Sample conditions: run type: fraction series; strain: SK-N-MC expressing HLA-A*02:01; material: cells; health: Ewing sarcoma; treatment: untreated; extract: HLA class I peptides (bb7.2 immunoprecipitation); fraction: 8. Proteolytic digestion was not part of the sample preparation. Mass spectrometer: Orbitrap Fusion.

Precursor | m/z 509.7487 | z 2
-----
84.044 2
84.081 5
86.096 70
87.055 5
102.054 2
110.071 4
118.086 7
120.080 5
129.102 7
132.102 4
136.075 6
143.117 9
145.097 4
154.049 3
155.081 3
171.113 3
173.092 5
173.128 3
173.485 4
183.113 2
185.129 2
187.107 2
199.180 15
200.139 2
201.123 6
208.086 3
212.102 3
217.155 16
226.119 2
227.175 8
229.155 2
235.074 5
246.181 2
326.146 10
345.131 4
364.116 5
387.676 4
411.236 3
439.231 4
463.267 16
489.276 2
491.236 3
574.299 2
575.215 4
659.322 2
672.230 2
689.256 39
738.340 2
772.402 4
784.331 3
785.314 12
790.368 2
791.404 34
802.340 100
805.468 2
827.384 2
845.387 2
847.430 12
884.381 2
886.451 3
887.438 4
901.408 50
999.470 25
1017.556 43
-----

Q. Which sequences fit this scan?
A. {"SM(ox)EPNNIVV": 0.99}

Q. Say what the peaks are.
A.
imm E-H2O: 84.044
imm L/I: 86.096
imm N: 87.055
imm E: 102.054
y(1): 118.086
internal PN: 212.102
y(2): 217.155
b(2): 235.074
internal PNN: 326.146
b(3): 364.116
internal PNNI: 439.231
b(5): 575.215
b(6)-NH3: 672.230
b(6): 689.256
b(7)-CH4SO: 738.340
b(7)-H2O: 784.331
b(7)-NH3: 785.314
b(7): 802.340
b(8)-NH3: 884.381
b(8): 901.408

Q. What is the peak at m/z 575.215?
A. The ion b(5) accounts for m/z 575.215: the first 5 residues (SMEPN), charge 1+.